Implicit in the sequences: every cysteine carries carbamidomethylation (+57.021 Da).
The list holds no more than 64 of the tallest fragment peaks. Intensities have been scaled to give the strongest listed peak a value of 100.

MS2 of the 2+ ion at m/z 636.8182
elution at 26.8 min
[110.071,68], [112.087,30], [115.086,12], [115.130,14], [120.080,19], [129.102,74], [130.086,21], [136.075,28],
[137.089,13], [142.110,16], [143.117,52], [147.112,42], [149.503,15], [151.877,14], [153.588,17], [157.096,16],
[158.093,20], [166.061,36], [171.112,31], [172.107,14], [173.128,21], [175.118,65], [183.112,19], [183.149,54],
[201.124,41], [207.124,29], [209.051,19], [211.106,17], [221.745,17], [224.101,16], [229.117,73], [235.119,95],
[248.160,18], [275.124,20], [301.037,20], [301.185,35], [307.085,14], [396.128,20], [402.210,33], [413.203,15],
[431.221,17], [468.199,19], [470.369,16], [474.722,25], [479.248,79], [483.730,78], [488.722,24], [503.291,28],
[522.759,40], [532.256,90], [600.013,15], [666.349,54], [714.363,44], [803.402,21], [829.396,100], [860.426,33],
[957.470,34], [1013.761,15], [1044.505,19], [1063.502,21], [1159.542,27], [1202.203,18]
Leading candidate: IDSPGHYQSLR (0.99)
Modifications: none
Elemental formula: C55H85N17O18
Calculated monoisotopic mass: 1271.6258 Da
Mass error: -3.1 ppm
Matched intensity: 36%
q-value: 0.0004
Species: Nitrospira moscoviensis
Precursor neutral mass: 1271.622 Da
Matched peaks: 110.071 -> immonium H, 112.087 -> immonium R-NH3, 136.075 -> immonium Y, 158.093 -> y1-NH3, 175.118 -> y1, 201.124 -> a2, 211.106 -> b2-H2O, 229.117 -> b2, 402.210 -> y6²⁺, 413.203 -> b4, 479.248 -> y8²⁺, 503.291 -> y4, 522.759 -> y9²⁺, 666.349 -> y5, 803.402 -> y6, 860.426 -> y7, 957.470 -> y8, 1044.505 -> y9, 1159.542 -> y10

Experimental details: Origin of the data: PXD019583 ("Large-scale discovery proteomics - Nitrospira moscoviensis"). Organism of origin: Nitrospira moscoviensis. Protease used: trypsin. Instrument = Q Exactive.